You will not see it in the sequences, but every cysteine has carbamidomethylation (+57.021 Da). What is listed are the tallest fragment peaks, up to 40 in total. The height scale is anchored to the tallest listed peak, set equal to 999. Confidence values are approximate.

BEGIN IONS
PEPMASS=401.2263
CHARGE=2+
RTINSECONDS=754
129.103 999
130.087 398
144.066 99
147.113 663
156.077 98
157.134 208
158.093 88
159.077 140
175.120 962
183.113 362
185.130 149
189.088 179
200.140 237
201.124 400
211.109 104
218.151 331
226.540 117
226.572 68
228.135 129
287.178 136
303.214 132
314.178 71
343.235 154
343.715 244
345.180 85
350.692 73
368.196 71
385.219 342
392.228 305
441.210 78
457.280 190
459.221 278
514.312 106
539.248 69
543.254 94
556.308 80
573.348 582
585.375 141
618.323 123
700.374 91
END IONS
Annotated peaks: 147.113 y1 +K, 343.235 y3 +PV, 457.280 y4 +N, 585.375 y5 +K, 343.715 y6++ +T, 345.180 b3 +DTK, 459.221 b4 +N, 129.103 y1-H2O, 130.087 y1-NH3, 441.210 b4-H2O, 539.248 b5-NH3, 189.088 a2, 392.228 parent-H2O++
ID: DTKNPVK
Confidence in the match: almost certain
Close rivals: nothing close
Mods: none
Molecular formula: C34H60N10O12
Calculated mass: 800.4392 Da
Explained intensity: 41%
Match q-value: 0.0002
Source protein: ABC-type dipeptide transport system, periplasmic component (Ferpe_1462, H9UDD8)
Position in protein: 416-422
Taxon: Fervidobacterium pennivorans
Residues the ladder does not order: P5-V6

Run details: The specimen is from Fervidobacterium pennivorans DSM 9078. Proteins were subjected to digestion with trypsin. Data acquired on Orbitrap Exploris 480.